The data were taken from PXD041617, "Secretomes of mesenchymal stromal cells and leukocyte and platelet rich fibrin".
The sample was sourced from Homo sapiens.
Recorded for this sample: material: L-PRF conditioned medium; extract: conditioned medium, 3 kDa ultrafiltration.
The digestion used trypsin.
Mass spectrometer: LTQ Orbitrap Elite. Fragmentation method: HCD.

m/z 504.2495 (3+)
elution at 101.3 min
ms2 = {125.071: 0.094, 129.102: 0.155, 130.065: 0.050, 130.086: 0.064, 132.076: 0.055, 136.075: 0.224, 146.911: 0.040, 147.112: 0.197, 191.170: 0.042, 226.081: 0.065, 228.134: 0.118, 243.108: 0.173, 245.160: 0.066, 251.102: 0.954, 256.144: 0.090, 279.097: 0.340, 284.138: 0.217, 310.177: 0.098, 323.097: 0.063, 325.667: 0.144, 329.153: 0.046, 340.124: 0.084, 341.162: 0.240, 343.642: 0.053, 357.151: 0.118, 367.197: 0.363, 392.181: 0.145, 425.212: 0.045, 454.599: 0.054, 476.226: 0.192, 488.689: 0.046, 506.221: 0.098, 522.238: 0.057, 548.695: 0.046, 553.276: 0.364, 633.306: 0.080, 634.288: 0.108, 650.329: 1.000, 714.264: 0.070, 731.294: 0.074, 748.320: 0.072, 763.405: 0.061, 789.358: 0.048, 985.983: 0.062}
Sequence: DYINQNLPWGYK (0.99)
Formula: C71H99N17O20; Monoisotopic mass: 1509.7252 Da; Precursor error: +1.0 ppm; Explained intensity: 81%; Bonds covered: 10 of 11; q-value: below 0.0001; Protein match: Alpha-2-HS-glycoprotein (AHSG, P02765); Protein positions: 46-57; Peptide ends: one end was not made by the enzyme
Peaks accounted for:
* 129.102 = y(1)-H2O+
* 130.086 = y(1)-NH3+
* 136.075 = imm Y
* 147.112 = y(1)+
* 228.134 = internal-IN
* 243.108 = internal-NQ
* 251.102 = a(2)+
* 256.144 = internal-PW-CO
* 279.097 = b(2)+
* 284.138 = internal-PW
* 310.177 = y(2)+
* 325.667 = y(5)++
* 341.162 = internal-PWG
* 357.151 = internal-NQN
* 367.197 = y(3)+
* 392.181 = b(3)+
* 506.221 = b(4)+
* 553.276 = y(4)+
* 633.306 = y(5)-NH3+
* 634.288 = b(5)+
* 650.329 = y(5)+
* 731.294 = b(6)-NH3+
* 748.320 = b(6)+
* 763.405 = y(6)+